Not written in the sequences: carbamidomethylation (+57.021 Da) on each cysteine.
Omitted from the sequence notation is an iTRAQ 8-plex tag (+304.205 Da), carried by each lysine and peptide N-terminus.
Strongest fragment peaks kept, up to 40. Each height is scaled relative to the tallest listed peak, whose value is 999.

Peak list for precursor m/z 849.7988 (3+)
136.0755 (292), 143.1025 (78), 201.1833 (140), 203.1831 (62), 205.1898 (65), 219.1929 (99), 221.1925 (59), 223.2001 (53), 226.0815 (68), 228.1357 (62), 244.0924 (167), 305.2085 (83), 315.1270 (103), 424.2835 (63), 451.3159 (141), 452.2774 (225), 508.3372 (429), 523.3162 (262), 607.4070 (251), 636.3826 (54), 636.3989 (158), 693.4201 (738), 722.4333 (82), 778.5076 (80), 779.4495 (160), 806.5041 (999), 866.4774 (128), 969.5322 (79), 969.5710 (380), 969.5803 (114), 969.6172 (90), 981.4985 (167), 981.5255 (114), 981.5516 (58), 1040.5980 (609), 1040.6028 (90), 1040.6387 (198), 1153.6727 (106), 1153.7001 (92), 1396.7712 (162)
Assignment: FALGIYAINEAVDSGDVGK
Match confidence: 0.99
Formula: C101[13C]14H183N27[15N]2O35; Calculated monoisotopic mass: 2546.3842 Da; Error: -3.8 ppm; Matched intensity: 70%; Bonds covered: 15 of 18; Protein match: IQ motif containing GTPase activating protein 1 (IQGAP1, A0ABI7Y4J9); Protein's organism: Felis catus; Neutral mass: 2546.375 Da
Fragment ions: 451.3159 (y1), 508.3372 (y2), 607.4070 (y3), 722.4333 (y4), 779.4495 (y5), 866.4774 (y6), 452.2774 (b1), 523.3162 (b2), 636.3989 (b3), 693.4201 (b4), 806.5041 (b5), 969.5710 (b6), 1040.6028 (b7), 1153.7001 (b8), 1396.7712 (b10), 424.2835 (a1), 778.5076 (a5), 226.0815 (NE-H2O internal), 244.0924 (NE internal), 315.1270 (NEA internal), 136.0755 (immonium Y), 305.2085 (cleaved tag)

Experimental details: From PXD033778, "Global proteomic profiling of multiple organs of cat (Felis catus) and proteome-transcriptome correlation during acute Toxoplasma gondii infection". Species sampled: Felis catus. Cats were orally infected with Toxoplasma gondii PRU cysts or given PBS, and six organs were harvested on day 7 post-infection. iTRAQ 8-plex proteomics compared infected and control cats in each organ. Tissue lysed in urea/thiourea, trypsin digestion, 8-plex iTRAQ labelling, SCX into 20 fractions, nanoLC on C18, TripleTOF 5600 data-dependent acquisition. The sample: time: 7 days post-infection. The digestion used trypsin. These spectra were measured on TripleTOF 5600.